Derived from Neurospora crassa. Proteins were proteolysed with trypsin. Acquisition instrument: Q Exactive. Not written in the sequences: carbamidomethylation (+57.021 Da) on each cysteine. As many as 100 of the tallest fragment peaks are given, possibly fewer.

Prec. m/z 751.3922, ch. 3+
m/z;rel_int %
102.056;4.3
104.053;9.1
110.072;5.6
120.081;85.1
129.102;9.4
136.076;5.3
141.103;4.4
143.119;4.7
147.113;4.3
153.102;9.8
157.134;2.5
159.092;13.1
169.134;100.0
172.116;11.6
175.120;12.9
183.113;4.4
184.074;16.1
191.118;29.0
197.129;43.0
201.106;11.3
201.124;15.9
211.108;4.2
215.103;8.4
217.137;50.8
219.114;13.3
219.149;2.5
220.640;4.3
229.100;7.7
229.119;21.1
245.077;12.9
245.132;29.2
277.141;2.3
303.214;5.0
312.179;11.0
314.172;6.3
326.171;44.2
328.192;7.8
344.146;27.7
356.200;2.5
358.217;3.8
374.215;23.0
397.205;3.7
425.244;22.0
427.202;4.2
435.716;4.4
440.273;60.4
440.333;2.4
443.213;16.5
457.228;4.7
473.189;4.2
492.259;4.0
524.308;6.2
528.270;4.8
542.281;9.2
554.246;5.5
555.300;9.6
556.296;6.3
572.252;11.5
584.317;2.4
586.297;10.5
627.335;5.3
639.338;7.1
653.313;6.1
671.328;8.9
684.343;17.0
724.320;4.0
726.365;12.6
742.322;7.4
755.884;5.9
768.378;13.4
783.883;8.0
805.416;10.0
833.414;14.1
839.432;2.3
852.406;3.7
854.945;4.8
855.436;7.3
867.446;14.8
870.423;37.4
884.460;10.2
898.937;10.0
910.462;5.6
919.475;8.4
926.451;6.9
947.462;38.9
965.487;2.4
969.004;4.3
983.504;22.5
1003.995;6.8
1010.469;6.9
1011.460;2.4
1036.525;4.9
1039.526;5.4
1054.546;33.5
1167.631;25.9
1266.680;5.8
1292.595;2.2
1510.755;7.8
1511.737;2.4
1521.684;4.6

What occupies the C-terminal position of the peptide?
Lysine, written K.

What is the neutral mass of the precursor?
Computed: 2251.155 Da. Method: (m/z − 1.00728) × 3.

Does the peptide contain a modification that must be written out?
None.

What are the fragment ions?
147.113	y1
303.214	y2
440.273	y3
220.640	y3^2+
555.300	y4
684.343	y5
870.423	y6
435.716	y6^2+
983.504	y7
492.259	y7^2+
1054.546	y8
1167.631	y9
584.317	y9^2+
1266.680	y10
1510.755	y12
755.884	y12^2+
805.416	y13^2+
854.945	y14^2+
919.475	y15^2+
969.004	y16^2+
219.114	b2
129.102	y1-18
852.406	y6-18
427.202	y6-17^2+
965.487	y7-18
1036.525	y8-18
910.462	y15-18^2+
201.106	b2-18
839.432	b8-18
191.118	a2
314.172	internal VVD
326.171	internal PVE
344.146	internal VDE
397.205	internal APVE
443.213	internal EVVD
457.228	internal DEVI
524.308	internal PVEVV
639.338	internal PVEVVD
102.056	imm(E)
110.072	imm(H)
120.081	imm(F)
159.092	imm(W)

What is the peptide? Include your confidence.
FAPVEVVDEVIALWEDHRK (near certain)

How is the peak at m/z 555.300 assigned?
m/z 555.300 is identified as y4, representing the last 4 residues (DHRK), charge 1+.

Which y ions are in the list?
y1, y2, y3, y4, y5, y6, y7, y8, y9, y10, y12, y13, y14, y15 and y16.